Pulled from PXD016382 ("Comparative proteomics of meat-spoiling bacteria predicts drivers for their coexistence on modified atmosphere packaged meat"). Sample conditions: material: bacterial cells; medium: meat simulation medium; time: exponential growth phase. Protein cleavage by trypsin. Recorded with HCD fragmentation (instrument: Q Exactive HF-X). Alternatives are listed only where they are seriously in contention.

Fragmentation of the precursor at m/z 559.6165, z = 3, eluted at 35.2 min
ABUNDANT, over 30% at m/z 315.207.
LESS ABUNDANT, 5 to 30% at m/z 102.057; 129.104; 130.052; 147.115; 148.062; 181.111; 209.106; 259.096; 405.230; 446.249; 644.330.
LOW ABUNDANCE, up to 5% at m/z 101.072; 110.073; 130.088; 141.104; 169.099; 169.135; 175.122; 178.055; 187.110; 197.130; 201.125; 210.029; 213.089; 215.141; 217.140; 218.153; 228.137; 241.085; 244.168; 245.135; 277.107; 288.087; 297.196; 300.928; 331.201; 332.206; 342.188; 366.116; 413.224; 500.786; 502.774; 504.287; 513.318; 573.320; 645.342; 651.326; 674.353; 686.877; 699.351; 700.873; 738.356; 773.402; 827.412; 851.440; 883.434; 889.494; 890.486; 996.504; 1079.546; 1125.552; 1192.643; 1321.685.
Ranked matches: {"HAPVPAAEKVDGDIEE": "99%"}
Modified residues: none
Elemental formula: C72H113N19O27
Monoisotopic mass: 1675.8053 Da
Cleavages seen: 8 of 15
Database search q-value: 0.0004
Precursor neutral mass: 1675.828 Da
Order not shown by the fragments: H1-A2, P3-V4, P5-A6, A7-E8, K9-V10, D11-D13
Peak annotations:
m/z 209.106: b2+
m/z 148.062: y1+
m/z 259.096: y2-H2O+
m/z 644.330: b13++
m/z 102.057: imm(E)
m/z 405.230: b4+
m/z 130.052: y1-H2O+
m/z 181.111: a2+
m/z 110.073: imm(H)
m/z 288.087: DGD internal
m/z 773.402: b8+
m/z 573.320: b6+
m/z 277.107: y2+
m/z 500.786: b10++
m/z 700.873: b14++